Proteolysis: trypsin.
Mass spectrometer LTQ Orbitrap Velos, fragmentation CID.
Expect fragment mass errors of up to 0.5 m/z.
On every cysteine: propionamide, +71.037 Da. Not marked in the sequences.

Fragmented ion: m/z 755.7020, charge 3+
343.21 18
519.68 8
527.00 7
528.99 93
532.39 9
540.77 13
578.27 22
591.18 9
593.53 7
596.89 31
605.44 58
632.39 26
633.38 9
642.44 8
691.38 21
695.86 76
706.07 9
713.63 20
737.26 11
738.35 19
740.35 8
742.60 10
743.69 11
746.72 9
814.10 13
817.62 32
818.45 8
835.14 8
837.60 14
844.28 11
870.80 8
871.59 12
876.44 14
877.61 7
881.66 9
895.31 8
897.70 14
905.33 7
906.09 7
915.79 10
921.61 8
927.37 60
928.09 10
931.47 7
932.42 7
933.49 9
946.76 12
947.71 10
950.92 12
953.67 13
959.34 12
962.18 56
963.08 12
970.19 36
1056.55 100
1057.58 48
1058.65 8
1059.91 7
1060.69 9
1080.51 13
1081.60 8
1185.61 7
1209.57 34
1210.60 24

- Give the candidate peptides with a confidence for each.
  KEM(ox)NLPFGFEPDSDWLPVK (99%)

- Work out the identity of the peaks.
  {"343.21": "y3+", "519.68": "y9-H2O++", "528.99": "y9++", "540.77": "b9++", "593.53": "y10++", "605.44": "b10++", "632.39": "b5+", "633.38": "b5+ iso1", "642.44": "y5+", "817.62": "y14++", "876.44": "b7+", "877.61": "b7+ iso1", "905.33": "b15++", "933.49": "b8+", "962.18": "b16++", "1056.55": "y9+", "1057.58": "y9+ iso1", "1080.51": "b9+", "1081.60": "b9+ iso1", "1185.61": "y10+", "1209.57": "b10+", "1210.60": "b10+ iso1"}

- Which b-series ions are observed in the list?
  b5, b7, b8, b9, b10, b15 and b16.

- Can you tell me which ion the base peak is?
  The m/z 1056.55 peak is y9+, meaning the last 9 residues (PDSDWLPVK), charge 1+.